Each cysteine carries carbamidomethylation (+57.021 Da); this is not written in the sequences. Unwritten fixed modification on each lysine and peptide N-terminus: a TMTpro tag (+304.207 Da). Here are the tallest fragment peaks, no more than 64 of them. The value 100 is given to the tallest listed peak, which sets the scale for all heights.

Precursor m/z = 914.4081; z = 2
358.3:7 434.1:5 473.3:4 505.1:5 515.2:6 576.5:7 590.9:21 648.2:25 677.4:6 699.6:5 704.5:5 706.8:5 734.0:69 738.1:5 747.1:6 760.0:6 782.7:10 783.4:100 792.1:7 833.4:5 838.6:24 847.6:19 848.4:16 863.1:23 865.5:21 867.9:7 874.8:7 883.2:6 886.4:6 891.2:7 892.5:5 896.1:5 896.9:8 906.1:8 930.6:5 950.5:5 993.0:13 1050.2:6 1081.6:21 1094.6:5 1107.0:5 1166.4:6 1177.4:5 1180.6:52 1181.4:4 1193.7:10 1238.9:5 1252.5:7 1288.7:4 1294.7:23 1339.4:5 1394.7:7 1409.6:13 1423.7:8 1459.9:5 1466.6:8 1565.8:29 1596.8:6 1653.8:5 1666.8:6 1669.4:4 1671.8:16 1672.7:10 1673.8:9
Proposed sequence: EAAQMDMVNDGVED 99%
Chemical formula: C67[13C]7H119N17[15N]2O30S2
Theoretical neutral mass: 1826.7987 Da
Error: +1.6 ppm
Bonds covered: 10 of 13
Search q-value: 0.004
From protein: Glutathione S-transferase P 1 (Gstp1, P19157)
Position in protein: 86-99
Peptide ends: one end was not made by the enzyme
Order taken from the database: M5-D6, E13-D14
Fragment matches: 1180.6 is b8+ | 1565.8 is b12+ | 648.2 is y6+ | 1294.7 is b9+ | 1081.6 is b7+ | 1409.6 is b10+ | 1466.6 is b11+ | 1252.5 is y11+ | 1394.7 is y13+ | 576.5 is b3+ | 1666.8 is a13+ | 950.5 is b6+ | 434.1 is b1+ | 704.5 is b4+

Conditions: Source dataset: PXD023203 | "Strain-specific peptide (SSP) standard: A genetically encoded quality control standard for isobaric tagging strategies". Organism of origin: Mus musculus. Experimental condition: material: liver; mixed channels: liver from 8 mouse strains (129S1/SvImJ, A/J, C57BL/6J, CAST/EiJ, NOD/ShiLtJ, NZO/HlLtJ, PWK/PhJ, WSB/EiJ). Protease for the digest: trypsin. Recorded with CID fragmentation (instrument: Orbitrap Eclipse). Low-resolution MS/MS; allow 0.5 m/z on fragment masses.